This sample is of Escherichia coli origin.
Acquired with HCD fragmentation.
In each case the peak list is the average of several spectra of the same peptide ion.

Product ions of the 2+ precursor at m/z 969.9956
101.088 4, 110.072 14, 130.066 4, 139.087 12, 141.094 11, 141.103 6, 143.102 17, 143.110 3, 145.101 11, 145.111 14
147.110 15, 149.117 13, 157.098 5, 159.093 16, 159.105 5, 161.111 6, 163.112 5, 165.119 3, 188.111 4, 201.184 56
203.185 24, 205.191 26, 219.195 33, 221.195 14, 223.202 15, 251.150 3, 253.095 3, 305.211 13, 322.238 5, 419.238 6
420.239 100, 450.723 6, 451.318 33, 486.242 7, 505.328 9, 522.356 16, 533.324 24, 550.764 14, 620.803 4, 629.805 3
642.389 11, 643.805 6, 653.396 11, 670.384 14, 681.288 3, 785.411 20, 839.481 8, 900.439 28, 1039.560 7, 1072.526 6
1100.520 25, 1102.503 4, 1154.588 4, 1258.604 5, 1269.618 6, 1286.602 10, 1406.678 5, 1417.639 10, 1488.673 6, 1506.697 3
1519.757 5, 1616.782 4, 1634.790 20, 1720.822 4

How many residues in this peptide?
11 residues in total.

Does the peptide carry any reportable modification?
Yes, the peptide is modified: an iTRAQ 8-plex tag on the N-terminus and an iTRAQ 8-plex tag on K11.

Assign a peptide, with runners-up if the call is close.
[iTRAQ8plex]-DLHDDAEWMAK[iTRAQ8plex], 0.99

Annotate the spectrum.
y1 (451.318) | y2 (522.356) | y3 (653.396) | y4 (839.481) | y6 (1039.560) | y7 (1154.588) | y8 (1269.618) | y9 (1406.678) | y10 (1519.757) | b1 (420.239) | b2 (533.324) | b3 (670.384) | b4 (785.411) | b5 (900.439) | b5(2+) (450.723) | b6(2+) (486.242) | b7 (1100.520) | b7(2+) (550.764) | b8 (1286.602) | b8(2+) (643.805) | b9 (1417.639) | b10 (1488.673) | a2 (505.328) | a3 (642.389) | a7 (1072.526) | a8 (1258.604) | internal LH (251.150) | internal HD (253.095) | imm. H (110.072) | imm. W (159.093) | cleaved tag (305.211)

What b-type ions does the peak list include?
b1, b2, b3, b4, b5, b6, b7, b8, b9 and b10.

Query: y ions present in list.
y1, y2, y3, y4, y6, y7, y8, y9 and y10.

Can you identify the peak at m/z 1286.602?
You are looking at b8 at m/z 1286.602, which corresponds to the first 8 residues (DLHDDAEW), charge 1+.